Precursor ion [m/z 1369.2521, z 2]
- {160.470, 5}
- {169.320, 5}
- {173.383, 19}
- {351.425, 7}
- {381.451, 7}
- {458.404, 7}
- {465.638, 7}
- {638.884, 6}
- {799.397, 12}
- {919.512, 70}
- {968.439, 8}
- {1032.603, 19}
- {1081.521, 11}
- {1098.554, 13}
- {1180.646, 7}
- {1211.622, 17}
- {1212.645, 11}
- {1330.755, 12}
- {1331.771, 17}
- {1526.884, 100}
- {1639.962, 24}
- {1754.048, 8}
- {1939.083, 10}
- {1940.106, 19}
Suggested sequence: INSEGAQVGELLPVGQILPTSTSVSLK (prob. 60%) / none of these (prob. 40%)
Observed mass: 2736.490 Da
Ions assigned:
mz,ion
799.397,b8
919.512,y9
968.439,b10-NH3
1032.603,y10
1081.521,b11-NH3
1098.554,b11
1211.622,b12
1330.755,y13
1526.884,y15
1639.962,y16
1939.083,y19

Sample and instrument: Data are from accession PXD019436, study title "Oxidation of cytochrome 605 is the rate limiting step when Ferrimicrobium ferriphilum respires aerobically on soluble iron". The sample analysed here came from Ferrimicrobium acidiphilum DSM 19497. The proteins were cleaved with trypsin. Acquired on Orbitrap Fusion with HCD.